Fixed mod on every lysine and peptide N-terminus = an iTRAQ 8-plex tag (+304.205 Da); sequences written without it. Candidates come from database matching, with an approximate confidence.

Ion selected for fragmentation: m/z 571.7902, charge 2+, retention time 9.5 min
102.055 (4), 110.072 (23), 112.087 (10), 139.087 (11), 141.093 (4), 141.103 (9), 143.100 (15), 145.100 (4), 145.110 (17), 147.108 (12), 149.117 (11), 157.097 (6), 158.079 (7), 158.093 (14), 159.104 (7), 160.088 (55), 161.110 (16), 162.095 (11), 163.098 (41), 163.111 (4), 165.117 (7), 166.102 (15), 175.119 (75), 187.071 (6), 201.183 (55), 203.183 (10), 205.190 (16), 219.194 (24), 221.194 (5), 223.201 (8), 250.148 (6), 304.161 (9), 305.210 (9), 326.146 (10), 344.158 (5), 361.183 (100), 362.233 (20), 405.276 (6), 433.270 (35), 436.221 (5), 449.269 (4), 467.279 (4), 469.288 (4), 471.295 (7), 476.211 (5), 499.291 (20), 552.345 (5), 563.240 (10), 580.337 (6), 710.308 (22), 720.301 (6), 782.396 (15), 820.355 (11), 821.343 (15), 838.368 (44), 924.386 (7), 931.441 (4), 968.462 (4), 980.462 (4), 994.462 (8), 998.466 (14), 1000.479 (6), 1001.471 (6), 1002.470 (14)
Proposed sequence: QFSDGER
ID confidence: very high, 99%
PTMs: only the fixed ones
Theoretical neutral mass: 1141.5671 Da
Precursor error: -1.1 ppm
Share of listed intensity explained: 35%
Cleavages seen: 6 of 6
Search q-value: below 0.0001
Fragment assignments: 102.055 -> imm E, 112.087 -> imm R-NH3, 158.093 -> y1-NH3, 175.119 -> y1, 304.161 -> y2, 305.210 -> whole tag, 344.158 -> y3-NH3, 361.183 -> y3, 405.276 -> a1, 433.270 -> b1, 476.211 -> y4, 552.345 -> a2, 563.240 -> y5, 580.337 -> b2, 710.308 -> y6, 782.396 -> b4, 968.462 -> b6

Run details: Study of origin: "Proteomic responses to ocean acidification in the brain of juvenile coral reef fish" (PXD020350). The analysed material came from Acanthochromis polyacanthus. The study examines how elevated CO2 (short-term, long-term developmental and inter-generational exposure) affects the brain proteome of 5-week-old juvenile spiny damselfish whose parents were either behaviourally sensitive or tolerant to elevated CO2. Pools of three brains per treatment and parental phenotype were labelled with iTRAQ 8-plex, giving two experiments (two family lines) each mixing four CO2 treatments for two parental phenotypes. Recorded for this sample: material: whole brain; time: juvenile, 5 weeks old; extract: protein, tryptic peptides, SCX fractionated; mixed channels: control and elevated CO2 (short-term, long-term, inter-generational) for sensitive and tolerant parental phenotypes. Digestion protease: trypsin. Spectra were acquired on Q Exactive HF.